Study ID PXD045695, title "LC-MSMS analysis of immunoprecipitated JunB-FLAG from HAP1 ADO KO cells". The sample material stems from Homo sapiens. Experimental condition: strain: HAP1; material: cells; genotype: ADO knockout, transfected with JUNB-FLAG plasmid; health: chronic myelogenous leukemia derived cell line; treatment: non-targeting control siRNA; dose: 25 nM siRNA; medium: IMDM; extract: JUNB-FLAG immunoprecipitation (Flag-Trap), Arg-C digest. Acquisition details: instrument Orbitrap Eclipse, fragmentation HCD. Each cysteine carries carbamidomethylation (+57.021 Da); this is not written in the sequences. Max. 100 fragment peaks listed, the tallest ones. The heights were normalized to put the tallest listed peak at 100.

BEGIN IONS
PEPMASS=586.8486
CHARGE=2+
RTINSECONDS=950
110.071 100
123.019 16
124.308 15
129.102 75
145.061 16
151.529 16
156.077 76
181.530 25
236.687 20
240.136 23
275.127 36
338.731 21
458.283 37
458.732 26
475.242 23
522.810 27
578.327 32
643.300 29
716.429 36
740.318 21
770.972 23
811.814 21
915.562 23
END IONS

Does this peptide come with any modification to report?
Nope.

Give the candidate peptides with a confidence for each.
KEKAKIHYR - high

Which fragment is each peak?
475.242 is y3, 716.429 is y5, 915.562 is y7, 458.283 is y7²⁺, 522.810 is y8²⁺, 240.136 is b2-H2O, 110.071 is Imm-H

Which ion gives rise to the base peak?
The ion observed at m/z 110.071 is Imm-H. It represents the immonium ion of histidine.

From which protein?
Large ribosomal subunit protein uL13 (RPL13A, P40429), residues 161 to 169.

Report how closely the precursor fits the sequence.
Calculated m/z 586.8486 implies an error of +0.1 ppm.